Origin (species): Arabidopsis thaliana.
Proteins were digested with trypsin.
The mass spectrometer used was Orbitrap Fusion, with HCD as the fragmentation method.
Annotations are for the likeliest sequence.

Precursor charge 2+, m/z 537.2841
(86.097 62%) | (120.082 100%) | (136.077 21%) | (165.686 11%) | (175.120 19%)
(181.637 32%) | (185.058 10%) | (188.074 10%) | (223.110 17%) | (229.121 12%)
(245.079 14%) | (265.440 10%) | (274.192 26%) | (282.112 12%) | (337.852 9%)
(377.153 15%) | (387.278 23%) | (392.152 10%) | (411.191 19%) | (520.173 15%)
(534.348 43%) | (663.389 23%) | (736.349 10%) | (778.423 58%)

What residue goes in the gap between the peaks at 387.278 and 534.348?
The gap is 147.070, which matches phenylalanine (F), residue mass 147.068.

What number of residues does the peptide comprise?
9 residues.

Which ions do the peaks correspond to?
175.12 y1, 274.19 y2, 387.28 y3, 534.35 y4, 663.39 y5, 778.42 y6, 411.19 b4, 229.12 internal ID, 245.08 internal DE, 392.15 internal DEF, 86.10 immonium L/I, 120.08 immonium F

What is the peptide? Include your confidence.
(pyro)-QAIDEFLVR
Est. probability: 99%
Alternative assignments: -

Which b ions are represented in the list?
b4.

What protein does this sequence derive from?
Uncharacterized protein (At2g23390, A0A178W2B7), residues 438 to 446 (shared; other genes: 1).